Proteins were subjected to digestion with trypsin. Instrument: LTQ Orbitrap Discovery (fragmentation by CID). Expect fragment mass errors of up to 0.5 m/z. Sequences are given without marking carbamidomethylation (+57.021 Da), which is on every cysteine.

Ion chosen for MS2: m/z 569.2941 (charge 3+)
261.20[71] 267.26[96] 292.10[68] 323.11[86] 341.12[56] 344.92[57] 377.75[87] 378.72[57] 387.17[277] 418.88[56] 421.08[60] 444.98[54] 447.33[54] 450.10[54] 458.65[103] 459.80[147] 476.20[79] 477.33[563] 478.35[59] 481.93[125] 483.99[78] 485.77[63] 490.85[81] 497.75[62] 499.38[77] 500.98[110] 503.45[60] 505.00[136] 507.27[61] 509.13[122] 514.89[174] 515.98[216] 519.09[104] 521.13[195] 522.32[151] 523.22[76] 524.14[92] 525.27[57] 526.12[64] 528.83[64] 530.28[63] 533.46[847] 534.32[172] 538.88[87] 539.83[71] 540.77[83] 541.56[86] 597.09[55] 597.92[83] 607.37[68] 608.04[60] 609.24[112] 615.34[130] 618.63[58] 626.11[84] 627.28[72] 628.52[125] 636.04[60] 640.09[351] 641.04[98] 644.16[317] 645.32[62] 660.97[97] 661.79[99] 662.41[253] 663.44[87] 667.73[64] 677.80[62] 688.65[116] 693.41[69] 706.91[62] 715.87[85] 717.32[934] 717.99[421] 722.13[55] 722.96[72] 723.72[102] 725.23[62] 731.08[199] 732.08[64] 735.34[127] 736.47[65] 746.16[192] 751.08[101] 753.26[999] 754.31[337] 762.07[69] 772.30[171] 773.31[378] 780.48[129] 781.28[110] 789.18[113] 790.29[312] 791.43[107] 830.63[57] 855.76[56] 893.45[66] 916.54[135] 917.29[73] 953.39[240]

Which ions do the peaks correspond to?
261.20: y2 +NK | 476.20: y4 +SK | 533.46: y5 +G | 267.26: y5++ | 662.41: y6 +E | 790.29: y7 +Q | 953.39: y8 +Y | 615.34: y10++ +YI | 717.32: y12++ +GF | 640.09: b6 | 753.26: b7 +I | 916.54: b8 +Y | 458.65: b8++ | 723.72: b13++ | 780.48: b14++ +N | 477.33: b5 or y8++ | 534.32: y5 iso1 | 641.04: b6 iso1 | 663.44: y6 iso1 | 754.31: b7 iso1 | 791.43: y7 iso1

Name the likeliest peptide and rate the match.
1) SGKGFYIYQEGSKNK (almost certain, 99%)

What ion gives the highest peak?
The peak at m/z 753.26 is b7: the first 7 residues (SGKGFYI), charge 1+.

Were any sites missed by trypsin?
Cleavage was missed after K3 and K13, for a total of 2.